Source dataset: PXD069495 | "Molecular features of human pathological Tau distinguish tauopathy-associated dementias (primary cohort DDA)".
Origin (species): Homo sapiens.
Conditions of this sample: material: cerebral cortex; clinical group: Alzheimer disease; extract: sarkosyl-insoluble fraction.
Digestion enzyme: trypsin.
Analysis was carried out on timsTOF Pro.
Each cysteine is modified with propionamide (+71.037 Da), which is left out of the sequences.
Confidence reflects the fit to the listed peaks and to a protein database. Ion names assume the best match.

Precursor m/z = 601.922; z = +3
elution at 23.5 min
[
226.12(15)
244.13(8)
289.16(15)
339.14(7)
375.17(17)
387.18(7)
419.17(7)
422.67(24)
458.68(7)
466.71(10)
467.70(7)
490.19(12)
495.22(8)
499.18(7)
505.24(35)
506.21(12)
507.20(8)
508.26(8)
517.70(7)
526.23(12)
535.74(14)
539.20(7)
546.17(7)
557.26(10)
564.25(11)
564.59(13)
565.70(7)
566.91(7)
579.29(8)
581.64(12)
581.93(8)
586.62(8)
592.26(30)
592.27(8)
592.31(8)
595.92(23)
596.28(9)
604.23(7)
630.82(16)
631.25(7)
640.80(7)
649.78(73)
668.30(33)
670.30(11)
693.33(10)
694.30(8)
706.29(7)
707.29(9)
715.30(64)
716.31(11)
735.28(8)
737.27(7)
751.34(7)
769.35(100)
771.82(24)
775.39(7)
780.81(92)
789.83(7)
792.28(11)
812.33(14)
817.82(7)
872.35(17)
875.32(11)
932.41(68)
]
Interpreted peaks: [(289.16, "y2 +NR"), (505.24, "y4 +SE"), (668.30, "y5 +Y"), (769.35, "y6 +T"), (932.41, "y7 +Y"), (466.71, "y7²⁺"), (592.26, "y10²⁺ +GGH"), (649.78, "y11²⁺ +N[+0.9840]"), (715.30, "y12²⁺ +M"), (780.81, "y13²⁺ +M"), (244.13, "b2 +DK"), (375.17, "b3 +M"), (506.21, "b4 +M"), (735.28, "b7 +N[+0.9840]GG"), (872.35, "b8 +H"), (751.34, "y6-H2O"), (526.23, "y8-H2O²⁺"), (706.29, "y12-H2O²⁺"), (771.82, "y13-H2O²⁺"), (226.12, "b2-H2O"), (707.29, "a7"), (595.92, "prec-H2O³⁺")]
Top candidate: DKMMN[+0.9840]GGHYTYSENR (strong, 95%)
Modified residues: deamidation on N5 | Molecular formula: C74H110N22O27S2 | Calculated monoisotopic mass: 1802.7352 Da | Explained intensity: 64% | From protein: Parkinson disease protein 7 (PARK7, Q99497) | Species: Homo sapiens | Neutral mass: 1802.744 Da